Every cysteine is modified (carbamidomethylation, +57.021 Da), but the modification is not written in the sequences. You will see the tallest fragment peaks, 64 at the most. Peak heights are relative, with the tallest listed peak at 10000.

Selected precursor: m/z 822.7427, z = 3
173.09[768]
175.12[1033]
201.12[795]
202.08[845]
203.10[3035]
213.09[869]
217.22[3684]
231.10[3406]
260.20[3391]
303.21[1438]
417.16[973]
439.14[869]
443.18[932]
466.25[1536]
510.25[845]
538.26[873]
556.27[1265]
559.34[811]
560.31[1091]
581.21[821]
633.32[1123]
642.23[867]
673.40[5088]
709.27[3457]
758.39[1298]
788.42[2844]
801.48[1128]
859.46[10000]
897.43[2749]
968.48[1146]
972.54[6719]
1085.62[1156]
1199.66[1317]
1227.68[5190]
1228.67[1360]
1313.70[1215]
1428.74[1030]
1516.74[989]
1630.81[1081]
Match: ATNSSLVYDSN[+0.9840]NNLIADLGAEKR (possible); or ATNSSLVYDSNN[+0.9840]NLIADLGAEKR (unlikely); or ATNSSLVYDSNNN[+0.9840]LIADLGAEKR (unlikely)
Source protein: Penicillin-binding protein PBP1A (pbp1a, A0AAX1K0V0); Position in protein: 79-101; Taxon: Streptococcus mutans; Precursor neutral mass: 2465.206 Da
Interpreted peaks (best match): 173.09 [b2]; 175.12 [y1]; 201.12 [int SL]; 202.08 [int NS]; 303.21 [y2]; 443.18 [b5-18]; 556.27 [b6-18]; 560.31 [y5]; 673.40 [y6]; 758.39 [y14^2]; 788.42 [y7]; 859.46 [y8]; 897.43 [y16^2]; 972.54 [y9]; 1085.62 [y10]; 1199.66 [y11]; 1313.70 [y12]; 1428.74 [y13]; 1630.81 [y15]

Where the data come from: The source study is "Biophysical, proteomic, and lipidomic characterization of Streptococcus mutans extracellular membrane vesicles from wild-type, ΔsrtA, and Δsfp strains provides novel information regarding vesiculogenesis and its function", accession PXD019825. Source species: Streptococcus mutans serotype C. The digesting enzyme was trypsin. The measurements were made on Q Exactive HF.